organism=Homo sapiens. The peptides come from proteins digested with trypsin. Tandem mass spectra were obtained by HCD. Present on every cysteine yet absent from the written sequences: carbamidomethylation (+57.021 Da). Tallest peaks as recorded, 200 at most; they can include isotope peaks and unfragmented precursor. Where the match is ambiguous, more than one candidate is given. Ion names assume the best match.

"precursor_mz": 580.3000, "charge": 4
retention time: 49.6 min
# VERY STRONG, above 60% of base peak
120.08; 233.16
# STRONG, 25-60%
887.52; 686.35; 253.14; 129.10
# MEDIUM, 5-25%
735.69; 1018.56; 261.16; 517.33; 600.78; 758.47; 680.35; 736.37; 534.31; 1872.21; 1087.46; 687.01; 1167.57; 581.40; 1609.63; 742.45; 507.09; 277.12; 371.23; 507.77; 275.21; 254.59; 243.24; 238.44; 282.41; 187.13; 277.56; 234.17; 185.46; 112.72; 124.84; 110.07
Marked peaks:
  275.21 y2
  517.33 y4
  758.47 y6
  887.52 y7
  1018.56 y8
  686.35 y17(3+)
  261.16 b2
  600.78 b10(2+)
  129.10 y1-18
  371.23 y6-17(2+)
  233.16 a2
  277.12 int. FE
  110.07 Imm-H
  120.08 Imm-F
  234.17 a2 iso1
Candidates: {"LFETEHSQLDVMEQLELKK as its M+1 isotope": 0.90}
Bonds covered: 7 of 18; Source protein: Negative elongation factor C/D (NELFCD, Q8IXH7); Species: Homo sapiens